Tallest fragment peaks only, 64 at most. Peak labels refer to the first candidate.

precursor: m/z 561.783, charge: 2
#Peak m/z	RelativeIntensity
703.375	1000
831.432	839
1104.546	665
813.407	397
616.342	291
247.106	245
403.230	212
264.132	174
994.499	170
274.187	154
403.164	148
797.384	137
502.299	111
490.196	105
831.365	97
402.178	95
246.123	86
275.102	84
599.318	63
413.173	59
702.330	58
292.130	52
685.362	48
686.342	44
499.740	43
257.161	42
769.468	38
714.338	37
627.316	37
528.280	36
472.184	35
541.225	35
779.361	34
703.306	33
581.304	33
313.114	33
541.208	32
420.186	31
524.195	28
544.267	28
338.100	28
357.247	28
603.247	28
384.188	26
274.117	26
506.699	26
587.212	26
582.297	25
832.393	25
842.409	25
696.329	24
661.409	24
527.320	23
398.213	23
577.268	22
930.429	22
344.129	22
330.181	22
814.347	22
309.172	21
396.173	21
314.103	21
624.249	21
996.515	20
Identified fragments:
703.375: y_6
831.432: y_7
616.342: y_5
403.230: y_3
264.132: a_2
994.499: y_8
274.187: y_2
403.164: b_3-17
502.299: y_4
490.196: b_4-17
831.365: b_7-18
402.178: b_3-18
275.102: b_2-17
599.318: y_5-17
292.130: b_2
685.362: y_6-18
686.342: y_6-17
257.161: y_2-17
703.306: b_6-17
420.186: b_3
603.247: b_5-18
274.117: b_2-18
930.429: b_8-18
Best hit: QYQSNVEVR
Estimated confidence: 99%
Mods: none | Molecular formula: C47H75N15O17 | Theoretical neutral mass: 1121.5465 Da | Explained intensity: 60% | Bonds covered: 7 of 8 | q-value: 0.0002 | Protein: Progesterone-induced-blocking factor 1 (EDS130_LOCUS16313, A0A814FIN1) | Location: 401-409 | Observed mass: 1121.551 Da | Residues whose order the peaks leave open: V8-R9

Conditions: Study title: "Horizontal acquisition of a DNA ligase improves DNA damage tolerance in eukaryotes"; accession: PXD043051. The sample derives from Adineta vaga. Bdelloid rotifer Adineta vaga was exposed to X-ray radiation and its soluble proteome was compared with non-irradiated animals at several times after irradiation. The aim was to find proteins induced by ionizing radiation, such as a horizontally acquired DNA ligase. Sample details: material: whole animal soluble protein extract. Proteolytic enzyme: trypsin. Which instrument? timsTOF Pro.